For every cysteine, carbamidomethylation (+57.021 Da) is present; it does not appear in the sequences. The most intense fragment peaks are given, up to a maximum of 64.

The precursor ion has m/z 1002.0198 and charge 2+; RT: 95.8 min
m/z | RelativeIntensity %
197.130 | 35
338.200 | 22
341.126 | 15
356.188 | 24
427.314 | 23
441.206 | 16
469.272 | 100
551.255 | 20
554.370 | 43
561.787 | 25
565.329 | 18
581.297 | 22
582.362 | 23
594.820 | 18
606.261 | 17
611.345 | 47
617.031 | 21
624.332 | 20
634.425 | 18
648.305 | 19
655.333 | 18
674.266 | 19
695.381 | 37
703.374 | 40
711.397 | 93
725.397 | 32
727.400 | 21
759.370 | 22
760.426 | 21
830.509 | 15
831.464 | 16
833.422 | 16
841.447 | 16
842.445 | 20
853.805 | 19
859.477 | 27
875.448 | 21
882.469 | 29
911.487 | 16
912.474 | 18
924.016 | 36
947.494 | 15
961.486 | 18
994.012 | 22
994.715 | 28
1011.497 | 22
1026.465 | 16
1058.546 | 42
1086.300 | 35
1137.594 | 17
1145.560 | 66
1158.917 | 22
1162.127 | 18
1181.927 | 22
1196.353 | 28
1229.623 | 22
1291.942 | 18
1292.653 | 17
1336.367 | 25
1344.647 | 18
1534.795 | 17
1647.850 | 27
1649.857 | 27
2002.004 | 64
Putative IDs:
#1 NQLLLEFSFWNEPIPR (very strong)
PTMs: none
Molecular formula: C95H139N23O25
Calculated monoisotopic mass: 2002.0312 Da
Mass error: -3.1 ppm
Share of listed intensity explained: 35%
Bonds covered: 9 of 15
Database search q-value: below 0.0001
Protein: Glioblastoma amplified sequence (NIPSNAP2, Q3SWX4)
Residues: 166-181
Species: Bos taurus
Neutral mass: 2002.025 Da
Annotated peaks: 356.19: b3, 469.27: b4, 554.37: a5, 565.33: b5-NH3, 582.36: b5, 611.35: y5, 711.40: b6, 725.40: y6, 759.37: y12-NH3++, 841.45: b7-NH3, 911.49: y7, 1058.55: y8, 1145.56: y9, 1292.65: y10, 1534.80: y12, 1647.85: y13

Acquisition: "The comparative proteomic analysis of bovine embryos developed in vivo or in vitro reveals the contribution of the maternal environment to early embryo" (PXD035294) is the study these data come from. The sample originates from Bos taurus. Recorded for this sample: material: pool of 4 embryos; time: 8-12 cell stage. Protein digestion was performed with trypsin. Acquired on timsTOF.